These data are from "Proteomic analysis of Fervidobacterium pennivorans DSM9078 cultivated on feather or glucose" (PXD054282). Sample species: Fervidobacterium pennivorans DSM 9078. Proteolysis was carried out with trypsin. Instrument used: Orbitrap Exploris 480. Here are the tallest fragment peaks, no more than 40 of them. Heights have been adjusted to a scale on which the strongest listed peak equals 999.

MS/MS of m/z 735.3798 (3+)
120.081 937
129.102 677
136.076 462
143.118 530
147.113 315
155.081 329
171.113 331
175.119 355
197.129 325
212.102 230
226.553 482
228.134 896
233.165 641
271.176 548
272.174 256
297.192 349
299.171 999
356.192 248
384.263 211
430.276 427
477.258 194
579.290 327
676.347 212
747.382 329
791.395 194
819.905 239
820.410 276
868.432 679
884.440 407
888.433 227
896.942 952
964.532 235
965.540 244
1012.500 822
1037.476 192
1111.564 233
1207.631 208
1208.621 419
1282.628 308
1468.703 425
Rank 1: GIGAIGPGIGEGNVGAHAMDAIAR
ID confidence: 99%
Formula: C93H154N30O30S
Error: +0.4 ppm
Explained intensity: 60%
Cleavages seen: 16 of 23
Species: Fervidobacterium pennivorans
Residues whose order the peaks leave open: G1-I2, G10-E11, G12-N13, G15-A16, M19-D20, A21-A23
Interpreted peaks:
mz,ion
143.118,a2
155.081,int(GP)
171.113,b2
175.119,y1
212.102,int(GPG)
228.134,b3
271.176,a4
299.171,b4
430.276,y4
676.347,y6
747.382,y7
791.395,y16^2
819.905,y17^2
820.410,y17^2 M+1
868.432,y18^2
884.440,y8
888.433,y19-NH3^2
896.942,y19^2
1012.500,y10
1111.564,y11
1282.628,y13
1468.703,y15